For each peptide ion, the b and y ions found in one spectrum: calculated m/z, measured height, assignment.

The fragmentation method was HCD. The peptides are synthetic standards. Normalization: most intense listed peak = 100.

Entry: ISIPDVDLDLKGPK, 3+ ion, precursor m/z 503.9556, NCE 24
Mz=598.830; I=100; annotation=y11++
Mz=655.372; I=19; annotation=y12++
Mz=698.888; I=16; annotation=y13++
Mz=201.123; I=9; annotation=b2
Mz=885.504; I=3; annotation=y8
Mz=492.790; I=3; annotation=y9++
Mz=1196.652; I=2; annotation=y11
Mz=550.303; I=2; annotation=y10++
Mz=984.572; I=2; annotation=y9
Mz=301.187; I=2; annotation=y3
Mz=657.393; I=2; annotation=y6
Mz=770.477; I=2; annotation=y7
Mz=1099.599; I=1; annotation=y10
Mz=271.687; I=1; annotation=y5++
Mz=542.366; I=1; annotation=y5
Mz=385.742; I=1; annotation=y7++
Mz=740.383; I=1; annotation=b7
Mz=429.282; I=1; annotation=y4
Mz=443.256; I=1; annotation=y8++
Mz=244.166; I=1; annotation=y2
Mz=314.207; I=1; annotation=b3
Mz=147.113; I=1; annotation=y1
Mz=526.287; I=1; annotation=b5

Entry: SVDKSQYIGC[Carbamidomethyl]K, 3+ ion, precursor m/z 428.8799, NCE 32
Mz=364.165; I=100; annotation=y3
Mz=855.403; I=51; annotation=y7
Mz=477.249; I=49; annotation=y4
Mz=549.766; I=38; annotation=y9++
Mz=147.113; I=35; annotation=y1
Mz=187.108; I=33; annotation=b2
Mz=640.312; I=26; annotation=y5
Mz=307.143; I=24; annotation=y2
Mz=492.253; I=18; annotation=y8++
Mz=645.320; I=8; annotation=b6
Mz=768.371; I=7; annotation=y6
Mz=430.230; I=6; annotation=b4
Mz=599.300; I=5; annotation=y10++

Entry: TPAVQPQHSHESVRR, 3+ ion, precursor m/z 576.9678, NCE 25
Mz=616.816; I=100; annotation=y10++
Mz=765.898; I=85; annotation=y13++
Mz=680.845; I=74; annotation=y11++
Mz=730.379; I=54; annotation=y12++
Mz=270.145; I=19; annotation=b3
Mz=369.213; I=19; annotation=b4
Mz=814.424; I=15; annotation=y14++
Mz=497.272; I=14; annotation=b5
Mz=199.108; I=11; annotation=b2
Mz=175.119; I=4; annotation=y1
Mz=568.289; I=4; annotation=y9++
Mz=777.892; I=4; annotation=b14++

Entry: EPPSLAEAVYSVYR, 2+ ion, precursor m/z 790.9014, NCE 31
Mz=1057.520; I=100; annotation=b10
Mz=1057.531; I=100; annotation=y9
Mz=1354.700; I=63; annotation=y12
Mz=986.494; I=60; annotation=y8
Mz=857.452; I=46; annotation=y7
Mz=726.380; I=34; annotation=y13++
Mz=687.346; I=34; annotation=y5
Mz=786.414; I=24; annotation=y6
Mz=1257.647; I=20; annotation=y11
Mz=1170.615; I=19; annotation=y10
Mz=524.271; I=18; annotation=b5
Mz=524.283; I=18; annotation=y4
Mz=677.854; I=9; annotation=y12++
Mz=227.103; I=8; annotation=b2
Mz=338.182; I=8; annotation=y2
Mz=175.119; I=8; annotation=y1
Mz=437.251; I=5; annotation=y3
Mz=595.309; I=4; annotation=b6
Mz=324.155; I=1; annotation=b3
Mz=795.388; I=1; annotation=b8
Mz=411.187; I=1; annotation=b4
Mz=894.457; I=1; annotation=b9
Mz=724.351; I=1; annotation=b7

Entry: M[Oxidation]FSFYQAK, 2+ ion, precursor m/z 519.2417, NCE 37
Mz=218.150; I=100; annotation=y2
Mz=509.272; I=98; annotation=y4
Mz=743.372; I=82; annotation=y6
Mz=147.113; I=77; annotation=y1
Mz=295.111; I=66; annotation=b2
Mz=656.340; I=59; annotation=y5
Mz=346.208; I=51; annotation=y3
Mz=382.143; I=27; annotation=b3
Mz=890.441; I=19; annotation=y7